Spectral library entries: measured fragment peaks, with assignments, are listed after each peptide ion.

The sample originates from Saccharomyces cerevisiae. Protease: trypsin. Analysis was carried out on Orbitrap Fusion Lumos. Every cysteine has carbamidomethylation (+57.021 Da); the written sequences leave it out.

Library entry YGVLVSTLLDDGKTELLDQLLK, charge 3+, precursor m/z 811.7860
178.274[43]
185.165[11] (int. VL-CO)
213.160[6] (int. VL)
221.092[42] (b2)
260.197[11] (y2)
270.181[8] (int. GVL)
275.139[13]
284.160[10]
320.160[78] (b3)
405.249[17] (a4)
433.244[31] (b4)
501.339[7] (y4)
504.318[12] (a5)
532.313[18] (b5)
616.366[11] (y5)
686.886[7] (y12++)
729.451[9] (y6)
744.400[11] (y13++)
800.943[16] (y14++)
801.444[17] (y14++ isotope)
806.451[11]
842.533[8] (y7)
857.484[18] (y15++)
908.008[20] (y16++)
908.509[27] (y16++ isotope)
951.525[100] (y17++)
971.577[9] (y8)
1001.059[89] (y18++)
1057.600[73] (y19++)
1072.624[19] (y9)
1107.135[6] (y20++)
1107.637[12] (y20++ isotope)
1135.645[13] (y21++)
1136.146[20] (y21++ isotope)
1144.122[7] (b21++)
1257.739[15] (y11)
1372.766[14] (y12)
1487.796[17] (y13)
1600.873[10] (y14)
1601.877[15] (y14 isotope)
Conf.: high, 99%

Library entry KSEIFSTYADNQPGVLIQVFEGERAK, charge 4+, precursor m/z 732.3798
178.276[7]
254.150[3] (int. PGV)
367.234[5] (int. PGVL)
458.261[5] (b4)
480.318[3] (int. PGVLI)
514.959[11] (y14+++)
560.314[4] (y5)
605.329[7] (b5)
628.793[3] (b11++)
629.294[3] (b11++ isotope)
645.364[4] (y11++)
684.312[3] (b12-NH3++)
692.361[3] (b6)
692.822[11] (b12++)
723.409[8] (y13++)
724.120[4]
728.124[4] (p-NH3++++)
728.624[4]
771.935[100] (y14++)
775.398[8] (b7-H2O)
793.408[13] (b7)
827.453[6] (y15-NH3++)
835.965[5] (y15++)
836.425[8] (y7)
892.986[4] (y16++)
893.488[6] (y16++ isotope)
935.493[6] (y8)
941.986[7] (y17-NH3++)
950.499[8] (y17++)
956.472[11] (b8)
977.505[4] (y18-NH3++)
978.006[5] (y18-NH3++ isotope)
986.017[6] (y18++)
1027.509[7] (b9)
1063.552[10] (y9)
1142.535[9] (b10)
1176.636[6] (y10)
1256.577[3] (b11)
1289.720[4] (y11)
1384.635[3] (b12)
Conf.: high, 99%

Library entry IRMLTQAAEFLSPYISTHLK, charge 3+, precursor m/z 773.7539
178.276[89]
364.487[8]
401.240[8]
407.733[16] (b7++)
443.252[11] (b8++)
479.771[40] (y8++)
507.773[19] (b9++)
523.287[23] (y9++)
572.302[9] (b10-H2O++)
578.991[8]
585.335[16] (y5)
605.004[9]
624.824[8]
637.848[15] (b11++)
660.043[8]
681.364[12] (b12++)
687.351[8]
698.419[15] (y6)
715.408[13]
743.425[10] (b6)
756.982[8]
768.054[10]
770.183[10]
812.429[9]
814.460[11] (b7)
843.656[7]
861.484[14] (y7)
885.497[10] (b8)
900.818[7]
958.534[100] (y8)
963.474[7]
1014.538[50] (b9)
1045.566[57] (y9)
1158.651[10] (y10)
1159.653[11] (y10 isotope)
1161.606[38] (b10)
1274.691[18] (b11)
1305.720[9] (y11)
1361.722[29] (b12)
1858.996[7]
Conf.: high, 99%